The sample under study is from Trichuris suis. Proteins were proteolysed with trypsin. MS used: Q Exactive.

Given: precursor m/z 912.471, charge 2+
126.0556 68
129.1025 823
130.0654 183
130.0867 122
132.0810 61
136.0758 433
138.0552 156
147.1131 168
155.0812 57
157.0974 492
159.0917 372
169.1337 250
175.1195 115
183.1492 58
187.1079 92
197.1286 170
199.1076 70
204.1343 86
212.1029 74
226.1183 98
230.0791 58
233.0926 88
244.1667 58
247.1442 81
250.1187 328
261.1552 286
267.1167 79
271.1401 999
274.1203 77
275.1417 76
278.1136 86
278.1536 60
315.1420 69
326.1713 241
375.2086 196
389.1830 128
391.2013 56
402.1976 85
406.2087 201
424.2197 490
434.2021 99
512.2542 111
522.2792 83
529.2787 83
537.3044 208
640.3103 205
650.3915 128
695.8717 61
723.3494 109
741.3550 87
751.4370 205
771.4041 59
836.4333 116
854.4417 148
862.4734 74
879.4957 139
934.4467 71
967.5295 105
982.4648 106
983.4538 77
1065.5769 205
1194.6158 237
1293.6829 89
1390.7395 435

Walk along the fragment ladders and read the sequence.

Precursor (2+) at m/z 912.471: neutral mass 1822.927 Da.

y ions in order from the C-terminus, measured from water plus a proton (19.018):
y1 147.1131: +128.0953 = K
y2 204.1343: +57.0212 = G
y3 261.1552: +57.0209 = G
y4 424.2197: +163.0645 = Y
y5 537.3044: +113.0847 = L/I
y6 650.3915: +113.0871 = L/I
y7 751.4370: +101.0455 = T
y8 879.4957: +128.0587 = Q
y9 1065.5769: +186.0812 = W
y10 1194.6158: +129.0389 = E
y11 1293.6829: +99.0671 = V
y12 1390.7395: +97.0566 = P
Going from the last y ion to the whole peptide (MH+): 433.20 = an unassigned stretch

b series (read from the N-terminus; start 1.007, a proton):
b(n) 157.0974: +156.0901 = a gap that fits R, or G + V (order open)
b(n) 271.1401: +114.0427 = N
b(n) 434.2021: +163.0620 = Y

Result: <gap 156.0901>NYPVEWQTLLYGGK, incomplete where a mass is shown. Mass does not tell L from I, so L stands for either.

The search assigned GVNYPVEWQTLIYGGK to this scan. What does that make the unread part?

GV accounts for the 156.0901 gap (calc. 156.090).
Total: 1822.925 Da calculated, 1822.927 Da from the precursor.

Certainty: confident, 99%
Annotation:
a2: 129.1025
y1-NH3: 130.0867
immonium Y: 136.0758
y1: 147.1131
b2: 157.0974
immonium W: 159.0917
int. PV-CO: 169.1337
y2-NH3: 187.1079
int. PV: 197.1286
y2: 204.1343
int. NY-CO: 250.1187
y3: 261.1552
b3: 271.1401
int. NY: 278.1136
int. PVE: 326.1713
int. IYGG: 391.2013
y4-H2O: 406.2087
y4: 424.2197
b4: 434.2021
int. PVEW: 512.2542
int. WQTL: 529.2787
y5: 537.3044
int. PVEWQ: 640.3103
y6: 650.3915
y12++: 695.8717
b7-H2O: 741.3550
y7: 751.4370
y8-NH3: 862.4734
y8: 879.4957
y9: 1065.5769
y10: 1194.6158
y11: 1293.6829
y12: 1390.7395